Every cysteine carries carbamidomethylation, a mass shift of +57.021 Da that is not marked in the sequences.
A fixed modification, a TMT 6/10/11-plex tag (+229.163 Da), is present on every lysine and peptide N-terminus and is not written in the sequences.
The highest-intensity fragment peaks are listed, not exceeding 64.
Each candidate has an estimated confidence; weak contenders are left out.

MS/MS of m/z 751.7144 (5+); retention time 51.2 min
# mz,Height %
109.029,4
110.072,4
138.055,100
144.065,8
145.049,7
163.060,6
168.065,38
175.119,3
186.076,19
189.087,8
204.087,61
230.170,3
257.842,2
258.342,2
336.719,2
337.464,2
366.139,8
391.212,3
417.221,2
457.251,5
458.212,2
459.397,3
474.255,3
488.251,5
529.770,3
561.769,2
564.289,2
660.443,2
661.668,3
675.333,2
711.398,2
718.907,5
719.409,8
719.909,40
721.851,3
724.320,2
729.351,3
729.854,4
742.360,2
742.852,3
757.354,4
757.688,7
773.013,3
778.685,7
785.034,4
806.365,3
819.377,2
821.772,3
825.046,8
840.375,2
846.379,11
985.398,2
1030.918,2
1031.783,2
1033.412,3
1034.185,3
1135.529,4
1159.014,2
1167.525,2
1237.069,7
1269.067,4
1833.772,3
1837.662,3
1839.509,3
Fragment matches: 175.119 is y1 +R | 417.221 is y4 +GQG | 564.289 is y5 +F | 724.320 is y6 +C | 985.398 is y8 +CT | 391.212 is b4++ | 488.251 is b6++ +GH | 561.769 is b7++ +M[Oxidation] | 675.333 is b9++ +LN | 138.055 is HexNAc fragment oxonium | 144.065 is HexNAc fragment oxonium | 168.065 is HexNAc-2H2O oxonium | 186.076 is HexNAc-H2O oxonium | 204.087 is HexNAc oxonium | 366.139 is HexHexNAc oxonium | 778.685 is Y0+++ | 846.379 is Y1+++ | 1167.525 is Y0++ | 1269.067 is Y1++ | 110.072 is imm H | 230.170 is cleaved tag
Candidate: RHEEGHM[Oxidation]LN[Glycan:HexNAc3Hex5]CTCFGQGR isolated at M+1
How sure: probable, 90%
Lower-ranked matches: none found
Elemental formula: C145[13C]4H238N35[15N]O70S3
Intensity explained: 60%
Cleavages seen: 8 of 16
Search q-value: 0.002
From protein: Fibronectin (Fn1, P11276)
Neutral mass: 3753.536 Da (M+1 peak)

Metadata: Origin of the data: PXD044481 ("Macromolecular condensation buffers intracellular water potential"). The sample is from Mus musculus. Peptides were produced with trypsin as the protease. Fragmentation by HCD; spectra measured on Q Exactive.